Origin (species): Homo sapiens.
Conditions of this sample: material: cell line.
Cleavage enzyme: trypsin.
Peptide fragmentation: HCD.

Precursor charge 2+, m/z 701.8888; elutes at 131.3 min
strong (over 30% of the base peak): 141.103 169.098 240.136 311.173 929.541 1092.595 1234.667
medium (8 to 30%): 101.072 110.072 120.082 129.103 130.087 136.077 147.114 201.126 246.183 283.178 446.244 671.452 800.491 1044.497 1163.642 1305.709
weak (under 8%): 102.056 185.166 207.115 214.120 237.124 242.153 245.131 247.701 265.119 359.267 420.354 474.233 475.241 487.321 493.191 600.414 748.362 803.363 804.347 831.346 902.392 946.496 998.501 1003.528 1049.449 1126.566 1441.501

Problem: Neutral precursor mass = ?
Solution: 1401.763 Da, i.e. (m/z − 1.00728) × 2.

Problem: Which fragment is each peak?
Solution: y1 +K at 147.11, y2 +V at 246.18, y3 +L at 359.27, y4 +Q at 487.32, y5 +L at 600.41, y6 +A at 671.45, y7 +E at 800.49, y8 +E at 929.54, y9 +Y at 1092.60, y10 +A at 1163.64, y11 +A at 1234.67, y12 +A at 1305.71, b2 +PA at 169.10, b3 +A at 240.14, b4 +A at 311.17, b5 +Y at 474.23, b8 +EEA at 803.36, b10 +LQ at 1044.50, y1-H2O at 129.10, y1-NH3 at 130.09, a2 at 141.10, a4 at 283.18, a5 at 446.24, internal AAA at 214.12, internal LQ at 242.15, imm Q at 101.07, imm E at 102.06, imm Y at 136.08

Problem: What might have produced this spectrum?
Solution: PAAAYEEALQLVK
Certainty: very strong, 99%

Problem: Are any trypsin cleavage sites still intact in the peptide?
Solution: Zero.

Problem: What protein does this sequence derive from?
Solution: Mitoguardin 2 (MIGA2, Q7L4E1), residues 315 to 327.

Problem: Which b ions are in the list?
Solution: b2, b3, b4, b5, b8 and b10.

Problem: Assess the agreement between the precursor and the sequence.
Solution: The theoretical value, m/z 701.8825, yields a relative error of +9.0 ppm.